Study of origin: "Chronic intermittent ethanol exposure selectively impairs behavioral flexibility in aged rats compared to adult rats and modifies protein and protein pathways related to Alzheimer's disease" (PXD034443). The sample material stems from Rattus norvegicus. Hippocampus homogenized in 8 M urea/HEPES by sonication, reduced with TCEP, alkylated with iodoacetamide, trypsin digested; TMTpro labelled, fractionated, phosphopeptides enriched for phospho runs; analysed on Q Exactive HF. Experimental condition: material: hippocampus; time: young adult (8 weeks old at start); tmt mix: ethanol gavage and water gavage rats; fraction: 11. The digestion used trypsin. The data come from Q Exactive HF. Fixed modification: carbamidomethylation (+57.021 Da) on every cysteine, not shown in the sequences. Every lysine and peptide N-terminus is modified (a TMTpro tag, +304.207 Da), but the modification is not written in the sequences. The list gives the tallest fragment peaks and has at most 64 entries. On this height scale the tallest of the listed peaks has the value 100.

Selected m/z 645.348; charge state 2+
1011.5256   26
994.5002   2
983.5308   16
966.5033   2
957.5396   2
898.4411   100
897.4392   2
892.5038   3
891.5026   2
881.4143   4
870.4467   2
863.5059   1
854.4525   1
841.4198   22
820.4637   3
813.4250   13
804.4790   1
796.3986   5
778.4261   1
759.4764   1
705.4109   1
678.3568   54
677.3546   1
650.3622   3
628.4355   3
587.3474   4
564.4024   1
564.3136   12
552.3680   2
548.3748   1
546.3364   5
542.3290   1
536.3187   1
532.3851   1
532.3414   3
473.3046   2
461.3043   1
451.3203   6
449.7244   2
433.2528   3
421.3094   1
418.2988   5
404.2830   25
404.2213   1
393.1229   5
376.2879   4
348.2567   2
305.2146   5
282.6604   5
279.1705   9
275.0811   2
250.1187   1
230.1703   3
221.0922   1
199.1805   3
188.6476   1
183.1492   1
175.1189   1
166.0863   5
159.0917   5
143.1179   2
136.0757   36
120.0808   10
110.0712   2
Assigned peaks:
120.0808 imm F
136.0757 imm Y
166.0863 y1
221.0922 YG internal
275.0811 CN internal
279.1705 y2
305.2146 tag ion
376.2879 a1
404.2830 b1
536.3187 a2
564.3136 b2
650.3622 a3
678.3568 b3
813.4250 a4
841.4198 b4
870.4467 a5
881.4143 b5-NH3
898.4411 b5
983.5308 a6
994.5002 b6-NH3
1011.5256 b6
Proposed sequence: VCNYGLIF
Conf.: firm
Formula: C54[13C]7H93N11[15N]2O15S
Matched intensity: 78%
From protein: Non-selective voltage-gated ion channel VDAC3 (Vdac3, Q9R1Z0)
Organism: Rattus norvegicus
Measured neutral mass: 1288.681 Da
Termini: one end was not made by the enzyme
Residues whose order the peaks leave open: none